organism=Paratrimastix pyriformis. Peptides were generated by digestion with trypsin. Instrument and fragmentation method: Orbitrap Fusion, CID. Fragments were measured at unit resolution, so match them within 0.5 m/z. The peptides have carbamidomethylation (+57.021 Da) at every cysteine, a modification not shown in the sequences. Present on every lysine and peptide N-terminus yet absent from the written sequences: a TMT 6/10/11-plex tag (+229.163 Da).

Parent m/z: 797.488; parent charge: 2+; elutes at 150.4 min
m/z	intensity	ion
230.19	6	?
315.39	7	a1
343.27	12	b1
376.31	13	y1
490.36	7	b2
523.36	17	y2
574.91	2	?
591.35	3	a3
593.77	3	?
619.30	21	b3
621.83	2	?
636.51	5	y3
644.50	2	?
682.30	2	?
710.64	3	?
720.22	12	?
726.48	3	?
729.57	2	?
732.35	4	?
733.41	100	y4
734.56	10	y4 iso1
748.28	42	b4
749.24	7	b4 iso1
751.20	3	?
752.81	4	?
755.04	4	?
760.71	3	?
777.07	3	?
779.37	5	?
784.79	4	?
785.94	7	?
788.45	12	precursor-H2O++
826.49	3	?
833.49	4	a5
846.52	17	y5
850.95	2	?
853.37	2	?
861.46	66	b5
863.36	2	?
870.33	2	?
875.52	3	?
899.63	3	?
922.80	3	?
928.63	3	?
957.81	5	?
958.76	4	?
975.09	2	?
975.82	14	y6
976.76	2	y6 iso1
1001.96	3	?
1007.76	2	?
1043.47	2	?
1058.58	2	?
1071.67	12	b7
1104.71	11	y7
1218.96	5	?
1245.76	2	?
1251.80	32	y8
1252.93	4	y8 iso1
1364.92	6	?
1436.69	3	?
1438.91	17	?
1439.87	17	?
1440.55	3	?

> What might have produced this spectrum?
IFEELPLFK
How sure: 99%
Other candidates: -

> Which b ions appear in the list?
b1, b2, b3, b4, b5 and b7.

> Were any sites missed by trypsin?
No missed sites.